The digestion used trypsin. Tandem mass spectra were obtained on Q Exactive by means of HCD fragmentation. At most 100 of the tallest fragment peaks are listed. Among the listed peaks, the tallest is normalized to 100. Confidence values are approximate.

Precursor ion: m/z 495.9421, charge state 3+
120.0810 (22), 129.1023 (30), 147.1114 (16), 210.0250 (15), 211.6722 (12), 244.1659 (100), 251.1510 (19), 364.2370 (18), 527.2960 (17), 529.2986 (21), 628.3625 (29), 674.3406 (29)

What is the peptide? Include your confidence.
#1 IHLYM[+15.9949]LAVGIDPK	99%

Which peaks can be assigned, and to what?
y1-H2O 129.1023; y1 147.1114; y2 244.1659; b2 251.1510; b3 364.2370; b4 527.2960; y5 529.2986; y6 628.3625; b5 674.3406

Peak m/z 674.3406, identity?
mz=674.3406; ion=b5; description=the first 5 residues (IHLYM), charge 1+

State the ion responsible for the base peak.
Peak m/z 244.1659 -> y2: the last 2 residues (PK), charge 1+.

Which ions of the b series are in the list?
b2, b3, b4 and b5.

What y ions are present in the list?
y1, y2, y5 and y6.